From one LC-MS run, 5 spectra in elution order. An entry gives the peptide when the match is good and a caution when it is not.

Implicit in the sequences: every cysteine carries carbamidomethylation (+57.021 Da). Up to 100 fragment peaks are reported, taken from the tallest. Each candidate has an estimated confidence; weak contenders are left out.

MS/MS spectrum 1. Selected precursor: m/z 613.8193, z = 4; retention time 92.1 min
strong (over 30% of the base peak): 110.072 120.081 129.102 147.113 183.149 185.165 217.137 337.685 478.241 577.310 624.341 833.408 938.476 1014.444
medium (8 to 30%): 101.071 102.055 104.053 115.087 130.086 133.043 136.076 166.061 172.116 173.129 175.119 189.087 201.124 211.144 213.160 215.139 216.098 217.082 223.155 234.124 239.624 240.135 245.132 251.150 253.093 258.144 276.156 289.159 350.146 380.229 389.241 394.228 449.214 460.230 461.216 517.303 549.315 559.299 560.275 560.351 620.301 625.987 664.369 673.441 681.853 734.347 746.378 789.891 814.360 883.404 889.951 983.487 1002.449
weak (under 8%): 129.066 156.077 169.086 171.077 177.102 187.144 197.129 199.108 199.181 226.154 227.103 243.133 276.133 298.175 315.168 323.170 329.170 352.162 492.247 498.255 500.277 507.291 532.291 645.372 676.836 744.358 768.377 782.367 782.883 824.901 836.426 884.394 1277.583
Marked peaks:
Q immonium	101.071
E immonium	102.055
H immonium	110.072
F immonium	120.081
y1-H2O+	129.102
y1-NH3+	130.086
y1+	147.113
int. IS-CO	173.129
int. PI-CO	183.149
int. SE-CO	189.087
int. VP	197.129
int. IS	201.124
int. PI	211.144
int. LE-CO	215.139
int. SE	217.082
b2+	226.154
b4++	239.624
int. LE	243.133
int. DH	253.093
y2-H2O+	258.144
int. FQ	276.133
y2+	276.156
b5++	289.159
int. PIS	298.175
b3-H2O+	323.170
b6-NH3++	329.170
b6++	337.685
int. PDH	350.146
int. DHV	352.162
y3+	389.241
b7++	394.228
int. PDHV	449.214
b4-H2O+	460.230
b4-NH3+	461.216
b4+	478.241
y4-NH3+	500.277
y4+	517.303
a5+	549.315
b5-H2O+	559.299
b5+	577.310
y10++	624.341
y16+++	625.987
y5+	664.369
y11++	681.853
y12++	746.378
y13++	789.891
y14-NH3++	824.901
y14++	833.408
y15++	889.951
y16++	938.476
Best hit: KPDHVPISSEDERNAIFQLEK
Posterior probability: 99%
Lower-ranked matches: none found

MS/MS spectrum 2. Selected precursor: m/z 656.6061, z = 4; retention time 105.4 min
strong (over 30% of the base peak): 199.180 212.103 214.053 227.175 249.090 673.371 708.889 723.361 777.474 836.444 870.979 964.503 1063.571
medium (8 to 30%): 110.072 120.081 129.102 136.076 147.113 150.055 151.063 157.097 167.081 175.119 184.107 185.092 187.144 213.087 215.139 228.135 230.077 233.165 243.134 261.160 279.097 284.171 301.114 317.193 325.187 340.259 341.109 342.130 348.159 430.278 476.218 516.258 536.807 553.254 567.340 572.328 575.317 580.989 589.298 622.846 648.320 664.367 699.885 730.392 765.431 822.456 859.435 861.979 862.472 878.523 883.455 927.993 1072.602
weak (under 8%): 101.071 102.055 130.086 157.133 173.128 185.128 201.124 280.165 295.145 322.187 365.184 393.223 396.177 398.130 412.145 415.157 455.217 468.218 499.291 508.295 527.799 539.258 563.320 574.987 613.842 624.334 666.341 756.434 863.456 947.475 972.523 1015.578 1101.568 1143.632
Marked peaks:
E immonium	102.055
H immonium	110.072
int. LA-CO	157.133
y1+	175.119
int. NP-CO	184.107
int. LA	185.128
a2+	199.180
int. NP	212.103
int. LE-CO	215.139
b2+	227.175
int. NL	228.135
int. N(+0.98)N	230.077
int. LE	243.134
y5++	284.171
int. N(+0.98)NA	301.114
y3+	317.193
int. HIA	322.187
int. PNL	325.187
b3+	340.259
int. HIAA	393.223
int. N(+0.98)NAN	415.157
y4+	430.278
y9-H2O++	499.291
y9++	508.295
y10-H2O++	527.799
y10++	536.807
y11-H2O++	563.320
y5+	567.340
y11++	572.328
y17+++	580.989
y12-H2O++	613.842
y12++	622.846
y13-H2O++	664.367
y13++	673.371
y14-H2O++	699.885
y14++	708.889
y15-H2O++	756.434
y15++	765.431
y7+	777.474
y16++	822.456
y17-H2O++	861.979
y17-NH3++	862.472
y17++	870.979
y8+	878.523
b8+	883.455
y18++	927.993
y9+	1015.578
y10+	1072.602
y11+	1143.632
Best hit: LLLEN(+0.98)NANPNLATTAGHTPLHIAAR
Posterior probability: 45%
Lower-ranked matches: LLLENN(+0.98)ANPNLATTAGHTPLHIAAR, probability 40%; LLLENNAN(+0.98)PNLATTAGHTPLHIAAR, probability 10%
The fragments leave the site open.

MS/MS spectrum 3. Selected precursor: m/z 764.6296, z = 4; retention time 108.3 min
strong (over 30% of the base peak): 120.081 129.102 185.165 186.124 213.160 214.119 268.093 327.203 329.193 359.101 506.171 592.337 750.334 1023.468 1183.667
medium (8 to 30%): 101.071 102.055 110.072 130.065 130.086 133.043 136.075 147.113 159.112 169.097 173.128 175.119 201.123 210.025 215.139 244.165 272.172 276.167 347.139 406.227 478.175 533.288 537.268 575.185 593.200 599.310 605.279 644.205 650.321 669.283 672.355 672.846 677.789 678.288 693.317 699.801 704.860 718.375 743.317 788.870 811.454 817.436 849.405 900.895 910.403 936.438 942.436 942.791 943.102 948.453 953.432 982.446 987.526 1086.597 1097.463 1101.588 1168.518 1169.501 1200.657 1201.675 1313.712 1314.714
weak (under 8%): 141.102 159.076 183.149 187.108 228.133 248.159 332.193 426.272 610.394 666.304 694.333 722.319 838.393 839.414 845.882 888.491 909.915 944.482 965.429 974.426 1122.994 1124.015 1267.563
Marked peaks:
E immonium	102.055
H immonium	110.072
y1-H2O+	129.102
y1-NH3+	130.086
y1+	147.113
a2+	185.165
b2+	213.160
int. LGG	228.133
y2+	248.159
b4+	327.203
y4+	406.227
y5+	537.268
y6+	666.304
y15-H2O++	722.319
y7-NH3+	750.334
b9+	811.454
b17-H2O++	817.436
y8+	838.393
y18-H2O++	900.895
y18++	909.915
b19++	944.482
y29+++	948.453
y10-NH3+	965.429
y19++	974.426
y10+	982.446
y11+	1097.463
y22++	1122.994
y12+	1168.518
y13+	1267.563
Best hit: VLGGLGKDAPSLEEVEGHVADGSATEMGTTK
Posterior probability: 99%
Lower-ranked matches: none found

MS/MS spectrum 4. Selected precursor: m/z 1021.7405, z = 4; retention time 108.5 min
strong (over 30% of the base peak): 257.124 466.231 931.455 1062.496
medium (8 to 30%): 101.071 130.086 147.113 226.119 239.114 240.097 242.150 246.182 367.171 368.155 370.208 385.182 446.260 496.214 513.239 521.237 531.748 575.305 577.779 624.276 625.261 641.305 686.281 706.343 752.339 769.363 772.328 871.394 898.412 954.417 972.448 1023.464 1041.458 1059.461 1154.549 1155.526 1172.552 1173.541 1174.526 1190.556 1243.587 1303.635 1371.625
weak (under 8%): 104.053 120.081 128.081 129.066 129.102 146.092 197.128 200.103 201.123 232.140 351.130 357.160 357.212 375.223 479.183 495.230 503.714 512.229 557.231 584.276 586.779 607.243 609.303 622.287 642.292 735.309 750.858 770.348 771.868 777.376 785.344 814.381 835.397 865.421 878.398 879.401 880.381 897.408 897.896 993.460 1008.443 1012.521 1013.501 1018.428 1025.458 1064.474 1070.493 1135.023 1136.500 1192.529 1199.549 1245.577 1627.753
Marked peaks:
Q immonium	101.071
M immonium	104.053
F immonium	120.081
y1-H2O+	129.102
y1-NH3+	130.086
y1+	147.113
int. AQ	200.103
int. VT	201.123
int. PQ	226.119
b4-NH3++	240.097
int. QL	242.150
y2+	246.182
int. QQ	257.124
int. QMP	357.160
y3-H2O+	357.212
b3+	367.171
int. QQL	370.208
y3+	375.223
int. QQQ	385.182
y4+	446.260
y8++	466.231
b4-NH3+	479.183
b4+	496.214
int. QQQQ	513.239
b9-H2O++	521.237
y9++	531.748
y5+	575.305
b10-H2O++	577.779
b10++	586.779
b5-H2O+	607.243
b5+	625.261
int. PQMEAE	686.281
y6+	706.343
y13-NH3++	771.868
b6+	772.328
b14++	814.381
y14-H2O++	835.397
b7+	871.394
y8+	931.455
b8-H2O+	954.417
b8+	972.448
b9-H2O+	1041.458
b9+	1059.461
y9+	1062.496
b18++	1070.493
b10-H2O+	1154.549
b10-NH3+	1155.526
b10+	1172.552
y10-NH3+	1173.541
y10+	1190.556
b11+	1243.587
y11+	1303.635
b14+	1627.753
Best hit: TQHEEFVTSLAQQQQQQQQQQQQLQMPQMEAEVK selected as M+1
Posterior probability: 80%
Lower-ranked matches: none found

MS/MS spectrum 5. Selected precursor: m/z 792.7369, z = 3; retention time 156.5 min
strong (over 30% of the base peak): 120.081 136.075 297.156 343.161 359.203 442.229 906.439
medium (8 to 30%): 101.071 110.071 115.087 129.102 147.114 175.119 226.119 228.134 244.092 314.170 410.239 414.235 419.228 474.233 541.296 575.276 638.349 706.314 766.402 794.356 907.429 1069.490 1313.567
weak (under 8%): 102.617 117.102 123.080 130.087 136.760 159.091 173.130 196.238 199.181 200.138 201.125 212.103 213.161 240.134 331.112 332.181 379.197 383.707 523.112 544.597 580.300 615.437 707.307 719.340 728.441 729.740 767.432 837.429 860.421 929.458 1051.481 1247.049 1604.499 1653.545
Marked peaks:
Q immonium	101.071
Y immonium	136.075
int. LS-CO	173.130
y1+	175.119
a2+	200.138
int. LS	201.125
int. PQ	226.119
b2+	228.134
int. QD	244.092
int. PQA	297.156
int. DVV	314.170
b3+	343.161
y3+	359.203
int. PQAL	410.239
a4+	414.235
b4+	442.229
y4+	474.233
b5+	541.296
y5+	575.276
b6+	638.349
y6+	706.314
b7+	766.402
y15-H2O++	860.421
y8+	906.439
y9-H2O+	1051.481
y9+	1069.490
Best hit: VQDVVPQALLDQYLSMTDPSR selected as M+1
Posterior probability: 85%
Lower-ranked matches: none found

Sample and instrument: Organism: Homo sapiens. The sample: strain: primary erythroid progenitor (CFU-E) cells; material: whole cell lysate; clinical group: healthy donor; treatment: unstimulated, growth factor deprived; method: label-free LC-MS/MS, Q Exactive. Proteolysis: trypsin. Acquired with HCD fragmentation.